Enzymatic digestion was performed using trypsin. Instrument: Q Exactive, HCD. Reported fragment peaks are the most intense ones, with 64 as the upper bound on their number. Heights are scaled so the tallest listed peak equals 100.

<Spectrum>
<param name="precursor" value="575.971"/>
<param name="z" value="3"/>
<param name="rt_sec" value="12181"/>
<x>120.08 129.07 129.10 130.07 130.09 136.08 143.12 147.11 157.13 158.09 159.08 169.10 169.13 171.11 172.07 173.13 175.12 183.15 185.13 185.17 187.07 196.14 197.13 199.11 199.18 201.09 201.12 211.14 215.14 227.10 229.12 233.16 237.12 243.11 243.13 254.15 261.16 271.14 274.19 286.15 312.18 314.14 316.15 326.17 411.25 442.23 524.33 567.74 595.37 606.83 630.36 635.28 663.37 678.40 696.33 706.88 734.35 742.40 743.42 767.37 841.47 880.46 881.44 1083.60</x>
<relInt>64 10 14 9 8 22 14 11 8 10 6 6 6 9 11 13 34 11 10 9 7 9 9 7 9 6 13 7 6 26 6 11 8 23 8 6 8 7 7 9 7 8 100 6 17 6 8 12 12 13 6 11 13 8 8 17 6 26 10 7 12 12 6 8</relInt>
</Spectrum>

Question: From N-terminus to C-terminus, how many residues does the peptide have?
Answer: Residue count: 16.

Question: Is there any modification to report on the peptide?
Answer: Yes, the peptide carries oxidation on M11.

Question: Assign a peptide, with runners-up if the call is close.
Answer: AGNASLEELVM[Oxidation]ALHVR, firm, 99%

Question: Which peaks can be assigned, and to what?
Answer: 129.07 = b2, 158.09 = y1-NH3, 175.12 = y1, 243.11 = b3, 274.19 = y2, 314.14 = b4, 411.25 = y3, 524.33 = y4, 595.37 = y5, 606.83 = y10^2+, 663.37 = y11^2+, 678.40 = y6-CH4SO, 706.88 = y12^2+, 742.40 = y6, 841.47 = y7, 1083.60 = y9

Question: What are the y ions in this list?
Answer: y1, y2, y3, y4, y5, y6, y7, y9, y10, y11 and y12.